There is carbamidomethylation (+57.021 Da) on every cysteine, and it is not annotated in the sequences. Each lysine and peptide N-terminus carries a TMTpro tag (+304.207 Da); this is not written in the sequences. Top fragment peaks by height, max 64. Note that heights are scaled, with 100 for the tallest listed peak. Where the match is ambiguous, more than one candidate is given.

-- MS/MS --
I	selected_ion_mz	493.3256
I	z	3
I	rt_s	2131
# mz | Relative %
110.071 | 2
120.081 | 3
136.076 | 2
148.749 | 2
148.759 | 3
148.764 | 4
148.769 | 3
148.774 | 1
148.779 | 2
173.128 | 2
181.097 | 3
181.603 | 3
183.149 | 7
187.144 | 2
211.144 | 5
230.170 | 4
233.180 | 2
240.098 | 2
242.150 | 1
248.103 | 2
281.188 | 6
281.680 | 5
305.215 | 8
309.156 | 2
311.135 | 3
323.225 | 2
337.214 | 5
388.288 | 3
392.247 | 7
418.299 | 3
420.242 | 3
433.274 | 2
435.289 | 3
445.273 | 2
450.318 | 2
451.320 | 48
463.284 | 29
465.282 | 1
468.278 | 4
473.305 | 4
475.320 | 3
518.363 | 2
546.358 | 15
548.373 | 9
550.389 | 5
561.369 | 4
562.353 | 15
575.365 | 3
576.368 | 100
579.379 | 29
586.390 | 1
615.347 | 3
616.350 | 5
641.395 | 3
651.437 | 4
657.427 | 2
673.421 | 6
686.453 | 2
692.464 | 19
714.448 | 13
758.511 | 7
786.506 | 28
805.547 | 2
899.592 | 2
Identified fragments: 576.368: b3 | 451.320: y1 | 463.284: b2 | 579.379: y2 | 786.506: b5 | 692.464: y3 | 562.353: y2-NH3 | 548.373: a3 | 305.215: whole tag | 392.247: b1 | 758.511: a5 | 183.149: int LP-CO | 673.421: b4 | 281.680: y2-NH3 2+ | 211.144: int LP | 561.369: y2-H2O | 435.289: a2 | 445.273: b2-H2O | 805.547: y4 | 899.592: b6 | 242.150: int IQ
First choice: SALPIIQK
Confidence in the match: 99%
Other candidates: none close
Mods: only the fixed ones
Formula: C56[13C]14H122N12[15N]4O17
Mass error: +1.7 ppm
Intensity explained: 70%
Bonds covered: 7 of 7
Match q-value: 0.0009
Organism: Mus musculus
Cleavage: one end was not made by the enzyme
Order not shown by the fragments: none

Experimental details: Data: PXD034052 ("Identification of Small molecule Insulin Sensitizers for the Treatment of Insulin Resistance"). Organism(s): Mus musculus. Sample details: multiplex: pooled TMTpro-16plex channels of mixed experimental conditions. Enzyme used for proteolysis: trypsin. Instrument = Orbitrap Eclipse; fragmentation = HCD.